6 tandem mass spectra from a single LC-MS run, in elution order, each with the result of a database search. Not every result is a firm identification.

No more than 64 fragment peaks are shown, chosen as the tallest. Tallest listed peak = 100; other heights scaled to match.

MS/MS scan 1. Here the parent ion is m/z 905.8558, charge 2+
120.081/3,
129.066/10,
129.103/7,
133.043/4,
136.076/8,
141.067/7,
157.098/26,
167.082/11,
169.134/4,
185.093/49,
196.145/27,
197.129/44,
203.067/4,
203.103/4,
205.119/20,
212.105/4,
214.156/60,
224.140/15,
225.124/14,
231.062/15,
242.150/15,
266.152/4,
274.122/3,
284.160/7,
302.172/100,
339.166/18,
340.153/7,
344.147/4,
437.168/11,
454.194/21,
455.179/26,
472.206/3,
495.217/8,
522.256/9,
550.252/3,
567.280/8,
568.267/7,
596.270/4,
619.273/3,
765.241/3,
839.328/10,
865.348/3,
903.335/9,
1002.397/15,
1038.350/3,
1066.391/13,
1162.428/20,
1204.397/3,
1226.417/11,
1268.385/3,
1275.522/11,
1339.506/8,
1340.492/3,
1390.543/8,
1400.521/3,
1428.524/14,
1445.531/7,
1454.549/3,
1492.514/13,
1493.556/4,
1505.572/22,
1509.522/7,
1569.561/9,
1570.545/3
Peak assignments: no assignments
Ranking: no confident match

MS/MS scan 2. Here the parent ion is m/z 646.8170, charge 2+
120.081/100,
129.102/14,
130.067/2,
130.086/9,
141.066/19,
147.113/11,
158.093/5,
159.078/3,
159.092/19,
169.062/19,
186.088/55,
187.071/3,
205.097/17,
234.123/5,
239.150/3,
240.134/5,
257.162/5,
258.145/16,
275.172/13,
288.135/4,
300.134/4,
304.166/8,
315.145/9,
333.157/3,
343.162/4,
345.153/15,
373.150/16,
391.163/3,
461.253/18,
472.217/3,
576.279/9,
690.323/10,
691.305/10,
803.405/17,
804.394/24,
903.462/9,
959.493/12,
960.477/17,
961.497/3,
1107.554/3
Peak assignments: 120.081 imm(F); 129.102 y1-H2O; 130.086 y1-NH3; 147.113 y1; 158.093 a2; 159.092 imm(W); 169.062 b2-NH3; 186.088 b2; 205.097 internal FG; 257.162 y2-H2O; 258.145 y2-NH3; 275.172 y2; 304.166 internal FGV; 315.145 b3-H2O; 333.157 b3; 373.150 b4-NH3; 461.253 y3; 472.217 b5-NH3; 576.279 y4; 691.305 y5; 804.394 y6; 903.462 y7; 960.477 y8; 1107.554 y9
Ranking:
- ANFGVLN[Deamidated]DWQK - 0.90

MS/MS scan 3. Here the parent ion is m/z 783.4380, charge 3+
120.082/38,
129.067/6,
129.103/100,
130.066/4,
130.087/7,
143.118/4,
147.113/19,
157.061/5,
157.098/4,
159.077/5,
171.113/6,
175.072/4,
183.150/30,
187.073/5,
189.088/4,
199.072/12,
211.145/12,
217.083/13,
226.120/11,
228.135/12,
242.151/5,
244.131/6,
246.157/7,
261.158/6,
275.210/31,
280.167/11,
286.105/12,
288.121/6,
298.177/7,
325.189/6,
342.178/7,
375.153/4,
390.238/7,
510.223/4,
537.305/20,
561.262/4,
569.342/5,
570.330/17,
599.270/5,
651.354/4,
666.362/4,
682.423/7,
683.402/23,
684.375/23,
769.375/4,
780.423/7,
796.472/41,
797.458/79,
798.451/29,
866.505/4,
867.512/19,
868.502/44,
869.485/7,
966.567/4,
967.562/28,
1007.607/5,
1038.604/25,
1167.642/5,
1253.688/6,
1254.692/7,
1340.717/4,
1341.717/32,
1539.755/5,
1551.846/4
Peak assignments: 120.082 imm(F); 129.103 y1-H2O; 130.087 y1-NH3; 143.118 internal AV-CO; 147.113 y1; 157.061 internal SS-H2O; 157.098 internal VG; 171.113 internal AV; 175.072 internal SS; 189.088 internal SE-CO; 199.072 internal SE-H2O; 211.145 b2-NH3; 217.083 internal SE; 228.135 internal IN; 242.151 internal AVA; 244.131 internal N[Deamidated]K; 275.210 y2; 280.167 internal PLS-H2O; 288.121 internal SEA; 298.177 internal PLS; 325.189 internal INP; 342.178 internal VGQG; 375.153 internal SSEA; 390.238 y3; 537.305 y4; 569.342 b6; 682.423 b7; 684.375 y5; 780.423 y6-NH3; 796.472 b8; 797.458 y6; 868.502 y7; 967.562 y8; 1038.604 y9; 1167.642 y10; 1254.692 y11; 1341.717 y12; 1551.846 y14
Ranking:
- KVGQGVINPLSSEAVALFFN[Deamidated]KK isolated at M+1 - 0.90

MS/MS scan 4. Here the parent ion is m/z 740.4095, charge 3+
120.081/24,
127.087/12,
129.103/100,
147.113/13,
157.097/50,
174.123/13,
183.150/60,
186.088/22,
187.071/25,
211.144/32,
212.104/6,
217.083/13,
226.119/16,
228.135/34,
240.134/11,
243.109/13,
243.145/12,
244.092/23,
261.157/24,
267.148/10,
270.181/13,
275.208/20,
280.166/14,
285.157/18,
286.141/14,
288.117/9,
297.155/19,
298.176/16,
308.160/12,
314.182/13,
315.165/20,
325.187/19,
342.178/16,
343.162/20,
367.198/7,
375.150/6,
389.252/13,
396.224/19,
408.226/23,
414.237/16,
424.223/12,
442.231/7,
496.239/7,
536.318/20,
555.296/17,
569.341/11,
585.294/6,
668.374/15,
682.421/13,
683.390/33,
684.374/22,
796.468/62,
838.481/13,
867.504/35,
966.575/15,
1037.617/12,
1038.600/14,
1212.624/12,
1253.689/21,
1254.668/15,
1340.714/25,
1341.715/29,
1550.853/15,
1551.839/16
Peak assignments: 120.081 imm(F); 129.103 a2; 147.113 y1; 157.097 b2; 183.150 internal PL-CO; 187.071 internal GQ[Deamidated]; 211.144 internal PL; 212.104 internal NP; 217.083 internal SE; 228.135 internal IN; 243.145 internal NK; 244.092 internal GQ[Deamidated]G; 270.181 internal GVI; 275.208 y2; 280.166 internal PLS-H2O; 286.141 b3; 288.117 internal SEA; 298.176 internal PLS; 315.165 a4; 325.187 internal INP; 343.162 b4; 375.150 internal SSEA; 389.252 y3; 408.226 internal LFF; 414.237 a5; 424.223 b5-H2O; 442.231 b5; 536.318 y4; 683.390 y5; 796.468 y6; 867.504 y7; 966.575 y8; 1037.617 y9; 1253.689 y11; 1340.714 y12; 1341.715 y12 iso1; 1550.853 y14
Ranking:
- VGQ[Deamidated]GVINPLSSEAVALFFNKK - 0.65
- VGQGVINPLSSEAVALFFNKK isolated at M+1 - 0.25

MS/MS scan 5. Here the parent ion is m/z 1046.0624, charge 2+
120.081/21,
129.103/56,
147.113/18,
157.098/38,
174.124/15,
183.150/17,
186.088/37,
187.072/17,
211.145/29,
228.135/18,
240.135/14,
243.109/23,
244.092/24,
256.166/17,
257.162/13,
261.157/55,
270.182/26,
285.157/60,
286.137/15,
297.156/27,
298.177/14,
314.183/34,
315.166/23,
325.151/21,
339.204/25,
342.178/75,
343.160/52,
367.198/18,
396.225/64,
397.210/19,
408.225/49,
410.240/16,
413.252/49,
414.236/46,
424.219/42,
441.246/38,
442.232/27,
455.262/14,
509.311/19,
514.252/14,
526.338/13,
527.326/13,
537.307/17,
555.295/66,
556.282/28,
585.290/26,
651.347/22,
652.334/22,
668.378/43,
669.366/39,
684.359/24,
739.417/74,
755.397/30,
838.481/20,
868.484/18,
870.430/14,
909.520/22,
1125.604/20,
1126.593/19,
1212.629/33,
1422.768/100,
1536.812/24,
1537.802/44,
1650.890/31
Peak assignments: 120.081 imm(F); 129.103 a2; 147.113 y1; 157.098 b2; 183.150 internal PL-CO; 186.088 internal GQ; 211.145 internal PL; 243.109 internal GQG; 257.162 a3; 261.157 y2; 270.182 internal GVI; 285.157 b3; 298.177 internal PLS; 314.183 a4; 325.151 b4-NH3; 342.178 b4; 408.225 y3; 413.252 a5; 424.219 b5-NH3; 441.246 b5; 514.252 internal PLSSE; 537.307 b6-NH3; 555.295 y4; 585.290 internal PLSSEA; 651.347 b7-H2O; 652.334 b7-NH3; 668.378 y5; 739.417 y6; 838.481 y7; 909.520 y8; 1125.604 y10; 1212.629 y11; 1422.768 y13; 1537.802 y14; 1650.890 y15
Ranking:
- VGQGVIN[Deamidated]PLSSEAVALFFNK - 0.95

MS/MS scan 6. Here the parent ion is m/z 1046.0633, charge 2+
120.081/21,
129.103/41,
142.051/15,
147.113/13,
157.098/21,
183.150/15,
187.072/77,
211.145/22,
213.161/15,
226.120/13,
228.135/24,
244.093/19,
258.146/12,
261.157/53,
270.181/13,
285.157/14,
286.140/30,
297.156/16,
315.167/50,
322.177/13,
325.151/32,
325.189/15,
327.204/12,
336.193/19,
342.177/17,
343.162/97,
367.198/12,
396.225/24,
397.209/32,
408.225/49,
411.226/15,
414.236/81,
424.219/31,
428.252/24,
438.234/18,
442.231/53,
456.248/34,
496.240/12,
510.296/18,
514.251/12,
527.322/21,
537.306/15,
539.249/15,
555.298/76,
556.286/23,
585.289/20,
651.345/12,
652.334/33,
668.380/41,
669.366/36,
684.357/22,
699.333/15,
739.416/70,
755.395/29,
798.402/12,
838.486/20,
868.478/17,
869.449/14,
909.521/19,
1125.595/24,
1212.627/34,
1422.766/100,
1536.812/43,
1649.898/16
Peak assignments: 120.081 imm(F); 129.103 a2; 147.113 y1; 157.098 b2; 183.150 internal PL-CO; 187.072 internal GQ[Deamidated]; 211.145 internal PL; 213.161 internal VI; 228.135 internal IN; 244.093 internal GQ[Deamidated]G; 258.146 a3; 261.157 y2; 270.181 internal GVI; 286.140 b3; 315.167 a4; 325.151 b4-H2O; 325.189 internal INP; 327.204 internal VIN; 343.162 b4; 408.225 y3; 414.236 a5; 424.219 b5-H2O; 442.231 b5; 514.251 internal PLSSE; 537.306 b6-H2O; 555.298 y4; 585.289 internal PLSSEA; 651.345 b7-H2O; 652.334 b7-NH3; 668.380 y5; 739.416 y6; 838.486 y7; 909.521 y8; 1125.595 y10; 1212.627 y11; 1422.766 y13; 1649.898 y15
Ranking:
- VGQ[Deamidated]GVINPLSSEAVALFFNK - 0.95

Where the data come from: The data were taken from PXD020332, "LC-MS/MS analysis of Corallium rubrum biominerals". The sample was obtained from Corallium rubrum. Conditions of this sample: material: sclerites; extract: insoluble organic matrix (acetic acid insoluble); setting: aquarium-cultured colonies, 18 °C seawater. The protein sample was treated with trypsin for digestion. Run on Q Exactive HF.